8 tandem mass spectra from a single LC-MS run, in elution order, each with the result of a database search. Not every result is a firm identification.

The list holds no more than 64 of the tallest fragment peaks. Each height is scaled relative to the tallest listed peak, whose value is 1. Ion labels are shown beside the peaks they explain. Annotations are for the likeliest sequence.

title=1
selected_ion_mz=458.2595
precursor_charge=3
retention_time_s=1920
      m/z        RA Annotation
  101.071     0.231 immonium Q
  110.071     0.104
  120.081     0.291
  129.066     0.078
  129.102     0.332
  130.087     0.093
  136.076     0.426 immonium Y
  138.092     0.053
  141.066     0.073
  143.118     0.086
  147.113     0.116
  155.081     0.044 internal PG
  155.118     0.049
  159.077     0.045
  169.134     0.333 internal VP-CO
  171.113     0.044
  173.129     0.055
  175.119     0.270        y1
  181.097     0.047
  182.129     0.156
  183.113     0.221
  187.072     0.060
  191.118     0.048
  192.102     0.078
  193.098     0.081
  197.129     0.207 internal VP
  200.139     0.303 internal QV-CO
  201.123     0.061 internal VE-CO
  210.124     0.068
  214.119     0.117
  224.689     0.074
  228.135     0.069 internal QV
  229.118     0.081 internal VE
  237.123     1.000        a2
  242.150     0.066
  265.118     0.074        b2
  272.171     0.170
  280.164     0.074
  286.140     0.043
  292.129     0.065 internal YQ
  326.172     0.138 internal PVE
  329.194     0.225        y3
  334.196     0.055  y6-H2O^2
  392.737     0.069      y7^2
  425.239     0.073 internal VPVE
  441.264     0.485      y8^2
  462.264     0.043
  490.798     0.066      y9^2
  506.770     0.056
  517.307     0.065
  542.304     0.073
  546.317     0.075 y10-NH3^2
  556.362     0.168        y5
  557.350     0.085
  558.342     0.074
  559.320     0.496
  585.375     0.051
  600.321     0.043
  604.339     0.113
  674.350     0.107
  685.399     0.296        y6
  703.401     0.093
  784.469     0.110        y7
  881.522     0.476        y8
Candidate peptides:
#1 TYQVPVEVKPGR (99%)
Precursor mass error: +4.1 ppm
Termini: one end was not made by the enzyme
Residues the ladder does not order: T1-Y2, V8-K9, P10-G11

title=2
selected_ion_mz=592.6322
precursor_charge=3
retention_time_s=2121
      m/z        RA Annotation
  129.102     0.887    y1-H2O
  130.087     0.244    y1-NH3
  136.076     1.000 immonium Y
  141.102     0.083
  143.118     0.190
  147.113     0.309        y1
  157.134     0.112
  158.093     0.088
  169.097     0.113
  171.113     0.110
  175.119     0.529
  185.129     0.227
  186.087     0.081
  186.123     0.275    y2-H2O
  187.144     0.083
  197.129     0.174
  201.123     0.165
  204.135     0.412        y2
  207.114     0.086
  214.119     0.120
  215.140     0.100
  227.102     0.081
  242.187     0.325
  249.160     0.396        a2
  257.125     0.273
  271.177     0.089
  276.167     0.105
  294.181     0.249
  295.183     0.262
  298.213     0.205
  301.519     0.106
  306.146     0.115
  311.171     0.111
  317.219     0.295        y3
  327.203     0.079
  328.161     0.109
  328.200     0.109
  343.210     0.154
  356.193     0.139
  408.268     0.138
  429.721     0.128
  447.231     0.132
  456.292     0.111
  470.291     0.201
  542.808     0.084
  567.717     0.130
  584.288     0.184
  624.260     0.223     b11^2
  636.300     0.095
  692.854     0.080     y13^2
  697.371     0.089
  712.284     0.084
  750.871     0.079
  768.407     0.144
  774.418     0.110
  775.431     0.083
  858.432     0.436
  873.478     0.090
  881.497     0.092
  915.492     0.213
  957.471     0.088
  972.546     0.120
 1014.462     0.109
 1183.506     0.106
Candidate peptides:
#1 LYDMGHRN[Deamidated]GSDIVIGK (75%)

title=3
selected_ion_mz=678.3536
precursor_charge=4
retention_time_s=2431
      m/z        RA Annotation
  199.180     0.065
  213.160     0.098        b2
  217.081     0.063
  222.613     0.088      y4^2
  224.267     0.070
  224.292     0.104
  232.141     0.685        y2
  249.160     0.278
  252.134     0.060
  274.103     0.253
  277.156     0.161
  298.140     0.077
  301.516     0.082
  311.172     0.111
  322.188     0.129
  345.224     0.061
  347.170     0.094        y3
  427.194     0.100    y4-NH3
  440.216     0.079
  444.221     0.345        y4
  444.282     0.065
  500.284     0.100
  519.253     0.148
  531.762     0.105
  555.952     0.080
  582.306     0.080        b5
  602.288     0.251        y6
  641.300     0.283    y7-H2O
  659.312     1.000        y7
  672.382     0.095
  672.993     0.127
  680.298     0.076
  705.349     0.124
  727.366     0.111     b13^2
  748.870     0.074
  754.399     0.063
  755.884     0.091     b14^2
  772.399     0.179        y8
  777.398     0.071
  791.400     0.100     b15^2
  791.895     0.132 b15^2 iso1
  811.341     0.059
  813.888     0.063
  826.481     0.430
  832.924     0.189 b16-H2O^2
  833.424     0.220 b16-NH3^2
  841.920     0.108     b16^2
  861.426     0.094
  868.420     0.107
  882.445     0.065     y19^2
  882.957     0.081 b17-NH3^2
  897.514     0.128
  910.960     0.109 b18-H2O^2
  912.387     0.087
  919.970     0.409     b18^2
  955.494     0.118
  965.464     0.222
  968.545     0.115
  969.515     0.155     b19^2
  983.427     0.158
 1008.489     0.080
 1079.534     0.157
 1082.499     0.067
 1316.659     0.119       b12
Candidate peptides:
#1 LVMHTLHNAALDHGATVGVLGGTPDGR as its M+1 isotope (99%)
Source protein: GNAT family N-acetyltransferase (OGH68_24725, A0ABY6IBI6)
Residues the ladder does not order: L1-V2, M3-T5, L6-N8, A9-D12, V17-G18, G22-T23, G26-R27

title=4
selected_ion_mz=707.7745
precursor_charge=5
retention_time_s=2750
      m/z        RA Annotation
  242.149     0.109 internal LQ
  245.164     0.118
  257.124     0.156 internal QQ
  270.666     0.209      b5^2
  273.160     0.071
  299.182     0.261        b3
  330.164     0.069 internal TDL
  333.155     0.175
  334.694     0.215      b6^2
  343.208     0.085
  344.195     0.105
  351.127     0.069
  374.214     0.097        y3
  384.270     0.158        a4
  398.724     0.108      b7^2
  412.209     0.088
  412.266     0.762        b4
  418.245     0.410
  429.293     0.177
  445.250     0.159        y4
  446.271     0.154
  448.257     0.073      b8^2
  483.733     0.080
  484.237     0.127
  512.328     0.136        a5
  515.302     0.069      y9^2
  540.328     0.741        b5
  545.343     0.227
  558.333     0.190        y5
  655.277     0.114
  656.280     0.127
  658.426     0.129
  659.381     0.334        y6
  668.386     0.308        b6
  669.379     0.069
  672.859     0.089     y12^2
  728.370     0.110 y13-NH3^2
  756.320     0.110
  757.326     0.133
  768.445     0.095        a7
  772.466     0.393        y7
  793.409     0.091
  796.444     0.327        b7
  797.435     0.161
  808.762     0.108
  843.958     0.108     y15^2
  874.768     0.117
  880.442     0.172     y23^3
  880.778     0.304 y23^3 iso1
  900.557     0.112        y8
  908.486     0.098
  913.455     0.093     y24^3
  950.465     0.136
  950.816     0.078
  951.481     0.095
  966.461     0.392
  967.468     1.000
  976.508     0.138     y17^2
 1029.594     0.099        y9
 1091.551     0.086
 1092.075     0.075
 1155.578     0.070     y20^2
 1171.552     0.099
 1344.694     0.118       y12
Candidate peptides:
#1 RAALQQQVTDLETQHQTLQGEEEKLTLAAQR as its M+1 isotope (98%)
Source protein: PspA/IM30 family protein (OGH68_09520, A0ABY6I4D9)
Residues the ladder does not order: R1-A3, T9-L11, E12-Q14, H15-Q16, T17-Q19, G20-E22, A29-R31

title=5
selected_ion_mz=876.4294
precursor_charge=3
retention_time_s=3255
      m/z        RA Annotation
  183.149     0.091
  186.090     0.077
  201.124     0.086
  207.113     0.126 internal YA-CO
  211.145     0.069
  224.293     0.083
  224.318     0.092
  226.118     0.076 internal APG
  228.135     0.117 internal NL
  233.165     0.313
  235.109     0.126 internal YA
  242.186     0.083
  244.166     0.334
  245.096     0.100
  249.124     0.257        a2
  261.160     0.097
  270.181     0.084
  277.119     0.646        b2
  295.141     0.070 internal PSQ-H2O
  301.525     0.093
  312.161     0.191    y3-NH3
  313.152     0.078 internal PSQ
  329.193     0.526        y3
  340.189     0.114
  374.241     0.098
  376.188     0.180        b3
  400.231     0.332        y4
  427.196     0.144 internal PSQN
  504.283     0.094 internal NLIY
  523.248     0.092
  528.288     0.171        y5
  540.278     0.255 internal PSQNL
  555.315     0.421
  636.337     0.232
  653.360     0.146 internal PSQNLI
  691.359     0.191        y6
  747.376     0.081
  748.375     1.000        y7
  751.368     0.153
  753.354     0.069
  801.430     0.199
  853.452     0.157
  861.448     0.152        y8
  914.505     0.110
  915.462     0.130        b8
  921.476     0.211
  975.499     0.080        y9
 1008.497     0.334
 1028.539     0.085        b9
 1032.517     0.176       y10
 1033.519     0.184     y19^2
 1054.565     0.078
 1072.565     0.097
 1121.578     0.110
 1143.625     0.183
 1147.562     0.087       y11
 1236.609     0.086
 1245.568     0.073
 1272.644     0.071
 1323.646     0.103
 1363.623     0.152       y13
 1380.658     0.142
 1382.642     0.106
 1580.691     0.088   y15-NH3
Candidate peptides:
#1 FEVPSQNLIYADTDGNIGYQAPGR as its M+2 isotope (99%)
Residues the ladder does not order: F1-E2, P4-S5, Q6-L8, Y10-A11, D12-T13, P22-R24

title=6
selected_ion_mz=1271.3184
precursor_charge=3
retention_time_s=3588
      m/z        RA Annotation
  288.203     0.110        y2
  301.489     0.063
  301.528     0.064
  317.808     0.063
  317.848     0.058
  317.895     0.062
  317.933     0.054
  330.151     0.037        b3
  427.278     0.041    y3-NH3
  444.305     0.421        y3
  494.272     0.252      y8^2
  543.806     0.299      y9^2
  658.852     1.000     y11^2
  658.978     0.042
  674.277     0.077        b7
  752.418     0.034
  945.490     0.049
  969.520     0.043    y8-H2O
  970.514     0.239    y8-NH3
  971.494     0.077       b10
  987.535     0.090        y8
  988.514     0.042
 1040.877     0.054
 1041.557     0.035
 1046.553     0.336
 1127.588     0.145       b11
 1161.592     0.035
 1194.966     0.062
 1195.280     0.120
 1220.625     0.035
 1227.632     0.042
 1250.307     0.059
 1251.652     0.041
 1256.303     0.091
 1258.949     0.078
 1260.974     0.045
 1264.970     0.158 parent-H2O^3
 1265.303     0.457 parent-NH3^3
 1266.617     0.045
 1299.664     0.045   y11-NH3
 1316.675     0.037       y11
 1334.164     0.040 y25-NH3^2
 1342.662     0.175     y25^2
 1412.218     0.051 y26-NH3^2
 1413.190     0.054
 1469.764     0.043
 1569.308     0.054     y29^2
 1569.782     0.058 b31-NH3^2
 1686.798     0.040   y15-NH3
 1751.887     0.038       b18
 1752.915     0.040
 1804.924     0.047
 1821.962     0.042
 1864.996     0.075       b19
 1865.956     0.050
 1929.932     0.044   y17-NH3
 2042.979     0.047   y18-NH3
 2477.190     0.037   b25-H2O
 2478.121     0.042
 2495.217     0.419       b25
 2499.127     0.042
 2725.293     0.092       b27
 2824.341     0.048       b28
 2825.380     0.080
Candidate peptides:
#1 MPTAGTDALLRPGAQATVIGWGNTDTEVPSFPDRLR as its M+1 isotope (90%)
Residues the ladder does not order: M1-T3, A4-D7, A8-L10, P12-V18, G20-D25, T26-E27, P29-D33, L35-R36

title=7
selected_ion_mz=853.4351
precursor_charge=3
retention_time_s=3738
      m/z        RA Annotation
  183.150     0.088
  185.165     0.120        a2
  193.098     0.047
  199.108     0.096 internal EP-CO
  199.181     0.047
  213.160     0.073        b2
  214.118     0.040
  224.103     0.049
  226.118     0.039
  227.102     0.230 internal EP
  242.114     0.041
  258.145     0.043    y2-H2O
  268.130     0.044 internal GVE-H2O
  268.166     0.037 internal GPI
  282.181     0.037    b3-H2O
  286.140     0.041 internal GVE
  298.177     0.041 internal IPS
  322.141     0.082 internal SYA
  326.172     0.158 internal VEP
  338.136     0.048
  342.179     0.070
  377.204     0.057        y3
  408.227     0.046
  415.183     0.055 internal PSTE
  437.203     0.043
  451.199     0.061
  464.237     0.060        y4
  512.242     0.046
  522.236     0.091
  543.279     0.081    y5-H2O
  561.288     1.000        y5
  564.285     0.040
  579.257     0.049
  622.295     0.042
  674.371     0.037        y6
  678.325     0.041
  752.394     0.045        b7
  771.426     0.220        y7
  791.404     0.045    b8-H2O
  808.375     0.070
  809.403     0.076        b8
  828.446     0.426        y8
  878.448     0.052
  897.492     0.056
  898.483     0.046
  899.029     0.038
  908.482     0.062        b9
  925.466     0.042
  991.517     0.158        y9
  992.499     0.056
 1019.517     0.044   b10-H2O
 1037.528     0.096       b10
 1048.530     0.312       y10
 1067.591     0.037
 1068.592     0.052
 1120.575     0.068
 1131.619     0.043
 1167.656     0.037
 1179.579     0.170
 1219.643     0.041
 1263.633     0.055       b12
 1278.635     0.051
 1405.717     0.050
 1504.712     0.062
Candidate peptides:
#1 LVSYAFAGVEPEVM[Oxidation]GYGPIPSTEK as its M+1 isotope (80%)
#2 LVSYAFAGVEP[Oxidation]EVMGYGPIPSTEK as its M+1 isotope (10%)

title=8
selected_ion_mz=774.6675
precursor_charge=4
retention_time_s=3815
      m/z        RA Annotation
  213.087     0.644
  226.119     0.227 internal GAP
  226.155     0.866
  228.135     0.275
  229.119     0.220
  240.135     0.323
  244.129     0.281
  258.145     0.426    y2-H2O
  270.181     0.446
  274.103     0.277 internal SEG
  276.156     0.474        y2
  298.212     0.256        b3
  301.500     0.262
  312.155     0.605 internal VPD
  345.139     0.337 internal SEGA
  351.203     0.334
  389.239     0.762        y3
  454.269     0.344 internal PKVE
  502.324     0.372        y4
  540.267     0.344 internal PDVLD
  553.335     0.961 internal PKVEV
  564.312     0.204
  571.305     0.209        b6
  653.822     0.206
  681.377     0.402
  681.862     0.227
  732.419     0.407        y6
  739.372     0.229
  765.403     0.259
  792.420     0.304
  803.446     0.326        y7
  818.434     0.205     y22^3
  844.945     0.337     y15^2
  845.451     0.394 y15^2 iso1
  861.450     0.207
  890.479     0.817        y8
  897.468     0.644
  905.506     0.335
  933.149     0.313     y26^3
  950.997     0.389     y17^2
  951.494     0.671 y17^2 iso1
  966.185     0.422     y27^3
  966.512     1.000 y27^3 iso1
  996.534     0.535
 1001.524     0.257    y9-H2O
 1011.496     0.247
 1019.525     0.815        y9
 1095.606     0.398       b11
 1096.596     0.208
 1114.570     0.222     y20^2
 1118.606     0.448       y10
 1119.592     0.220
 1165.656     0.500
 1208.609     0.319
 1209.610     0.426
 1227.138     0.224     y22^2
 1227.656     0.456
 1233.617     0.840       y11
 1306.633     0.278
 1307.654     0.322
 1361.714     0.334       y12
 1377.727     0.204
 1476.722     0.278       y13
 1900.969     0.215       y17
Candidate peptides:
#1 VVVSEGAPKVEVPDVLDKDVESATEILEK as its M+1 isotope (99%)
Residues the ladder does not order: S4-G6, P8-K9, V10-E11, P13-D14, V15-L16, T24-E25, E28-K29

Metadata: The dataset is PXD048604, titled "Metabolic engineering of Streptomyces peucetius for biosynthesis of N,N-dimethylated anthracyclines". Species of origin: Streptomyces peucetius subsp. caesius. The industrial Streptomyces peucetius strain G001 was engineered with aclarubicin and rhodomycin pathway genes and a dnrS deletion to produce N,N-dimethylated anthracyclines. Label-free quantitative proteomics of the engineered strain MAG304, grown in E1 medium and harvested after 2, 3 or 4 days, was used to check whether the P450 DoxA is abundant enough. Peptides were produced with trypsin as the protease. Instrument used: Q Exactive HF. Fragmentation used: HCD.